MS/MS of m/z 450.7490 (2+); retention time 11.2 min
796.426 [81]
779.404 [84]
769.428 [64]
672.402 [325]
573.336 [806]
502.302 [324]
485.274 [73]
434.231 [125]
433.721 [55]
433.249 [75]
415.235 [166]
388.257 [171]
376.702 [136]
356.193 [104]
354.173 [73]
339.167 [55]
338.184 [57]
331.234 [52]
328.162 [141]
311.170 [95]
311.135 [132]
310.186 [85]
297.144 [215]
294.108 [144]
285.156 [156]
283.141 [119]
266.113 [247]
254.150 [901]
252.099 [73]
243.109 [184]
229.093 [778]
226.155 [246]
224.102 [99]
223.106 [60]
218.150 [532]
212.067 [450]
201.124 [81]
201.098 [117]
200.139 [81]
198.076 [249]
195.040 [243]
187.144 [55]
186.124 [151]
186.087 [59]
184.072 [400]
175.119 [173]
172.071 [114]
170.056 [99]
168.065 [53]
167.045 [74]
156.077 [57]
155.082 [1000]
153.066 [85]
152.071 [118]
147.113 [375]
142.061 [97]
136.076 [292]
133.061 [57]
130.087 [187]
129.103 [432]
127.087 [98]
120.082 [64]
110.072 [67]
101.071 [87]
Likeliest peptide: NNVANGIAK
ID confidence: high, 99%
Modified residues: none
Formula: C37H65N13O13
Theoretical neutral mass: 899.4825 Da
Precursor mass error: +1.1 ppm
Bonds covered: 7 of 8
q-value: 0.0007
Precursor neutral mass: 899.483 Da
Assignments: {"y1-H2O": 129.10, "y1-NH3": 130.09, "y1": 147.11, "y2-H2O": 200.14, "a2": 201.10, "y2-NH3": 201.12, "b2-NH3": 212.07, "y2": 218.15, "b2": 229.09, "internal ANG": 243.11, "internal NVA": 285.16, "b3-NH3": 311.14, "b3": 328.16, "y3": 331.23, "internal ANGI": 356.19, "y4": 388.26, "y5-NH3": 485.27, "y5": 502.30, "y6": 573.34, "y7": 672.40, "y8-NH3": 769.43}

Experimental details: Cleavage enzyme: trypsin. Tandem mass spectra were obtained on Q Exactive HF by means of HCD fragmentation.